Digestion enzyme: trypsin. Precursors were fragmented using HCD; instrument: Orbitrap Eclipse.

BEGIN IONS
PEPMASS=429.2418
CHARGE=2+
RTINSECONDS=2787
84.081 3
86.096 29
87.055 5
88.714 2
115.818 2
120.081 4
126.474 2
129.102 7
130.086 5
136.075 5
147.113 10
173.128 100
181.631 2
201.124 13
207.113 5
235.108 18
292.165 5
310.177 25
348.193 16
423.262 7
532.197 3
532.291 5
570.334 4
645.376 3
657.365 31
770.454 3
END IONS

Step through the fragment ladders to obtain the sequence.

With m/z 429.2418 and charge 2+, the precursor has a neutral mass of 856.469 Da.

The y ions, taken from the C-terminus, build up from water plus a proton (19.018):
y1 147.113: +128.095 = K
y2 310.177: +163.064 = Y
y? 657.365: +347.188 = residues not identified by this step
y? 770.454: +113.089 = L/I
Spacing between the final y ion and MH+: 87.02 = S

b series, N-terminal end first, starting from the mass of a proton (1.007):
b2 201.124: +200.117 = a gap that fits L/I + S, or T + V (order open)
b3 348.193: +147.069 = F

b 348.193 plus y 310.177 differs from the neutral mass plus two protons by 200.11 = a gap that fits L/I + S, or T + V (order open)

So far the sequence reads SLF[200.11]YK, with masses in place of the unread parts. Leu and Ile weigh the same, so both are written L.

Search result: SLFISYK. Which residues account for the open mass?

200.11: IS, 200.116 by calculation
The whole peptide comes to 856.469 Da, against 856.469 measured.

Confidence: fairly high
Ion assignments: 173.128 (a2), 657.365 (y5), 86.096 (immonium L/I), 310.177 (y2), 348.193 (b3), 201.124 (b2), 147.113 (y1), 129.102 (y1-H2O), 130.086 (y1-NH3), 136.075 (immonium Y), 292.165 (y2-H2O), 120.081 (immonium F), 770.454 (y6), 84.081 (immonium K-NH3)